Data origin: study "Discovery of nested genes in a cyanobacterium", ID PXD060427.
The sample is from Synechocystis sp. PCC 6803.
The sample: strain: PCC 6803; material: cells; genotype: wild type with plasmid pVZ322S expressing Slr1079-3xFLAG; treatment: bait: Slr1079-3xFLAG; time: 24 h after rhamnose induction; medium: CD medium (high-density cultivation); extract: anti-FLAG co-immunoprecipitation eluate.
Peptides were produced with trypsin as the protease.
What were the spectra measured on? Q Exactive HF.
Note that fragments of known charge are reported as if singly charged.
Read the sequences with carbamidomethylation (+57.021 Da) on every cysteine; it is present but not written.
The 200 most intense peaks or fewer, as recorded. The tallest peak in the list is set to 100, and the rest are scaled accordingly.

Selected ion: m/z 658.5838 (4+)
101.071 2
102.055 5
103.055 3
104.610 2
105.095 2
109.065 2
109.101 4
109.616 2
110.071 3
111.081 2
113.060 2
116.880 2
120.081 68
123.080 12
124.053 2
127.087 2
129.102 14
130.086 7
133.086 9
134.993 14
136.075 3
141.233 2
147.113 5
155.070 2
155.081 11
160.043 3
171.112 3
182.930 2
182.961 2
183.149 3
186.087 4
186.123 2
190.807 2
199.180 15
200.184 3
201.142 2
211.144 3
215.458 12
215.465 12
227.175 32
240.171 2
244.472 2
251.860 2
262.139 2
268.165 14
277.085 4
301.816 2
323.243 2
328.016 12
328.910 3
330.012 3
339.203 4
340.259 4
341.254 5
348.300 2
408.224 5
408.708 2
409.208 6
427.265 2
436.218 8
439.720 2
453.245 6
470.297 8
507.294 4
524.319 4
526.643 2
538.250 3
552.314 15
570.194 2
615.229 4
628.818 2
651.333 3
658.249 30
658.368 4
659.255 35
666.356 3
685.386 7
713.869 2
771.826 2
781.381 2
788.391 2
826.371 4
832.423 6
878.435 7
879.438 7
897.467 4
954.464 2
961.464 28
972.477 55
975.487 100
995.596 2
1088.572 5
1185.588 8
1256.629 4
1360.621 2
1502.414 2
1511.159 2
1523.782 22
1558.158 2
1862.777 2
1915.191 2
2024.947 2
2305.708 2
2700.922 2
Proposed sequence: KLVETNM[+15.9949]EFPGLANVPSHLEFDK
Confidence: very high, 99%
Close rivals: none
Formula: C118H183N29O37S
Bonds covered: 16 of 22
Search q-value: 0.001
Organism: Synechocystis sp.
Observed mass: 2630.306 Da
Order not fixed by the main ion series: K1-V3, T5-N6, G11-L12, N14-V15, P16-S17
Labelled peaks:
102.055,immonium E
110.071,immonium H
120.081,immonium F
129.102,y1-H2O
130.086,y1-NH3
147.113,y1
262.139,y2
268.165,internal PGL
323.243,b3-H2O
339.203,internal PGLA
341.254,b3
409.208,y3
453.245,internal PGLAN
470.297,b4
538.250,y4
552.314,internal PGLANV
628.818,y11(2+)
651.333,y5
685.386,b6
713.869,y13(2+)
788.391,y6
832.423,b7
897.467,b8-CH4SO
954.464,y8-H2O
961.464,b8
972.477,y8
1185.588,y10
1256.629,y11
1523.782,y14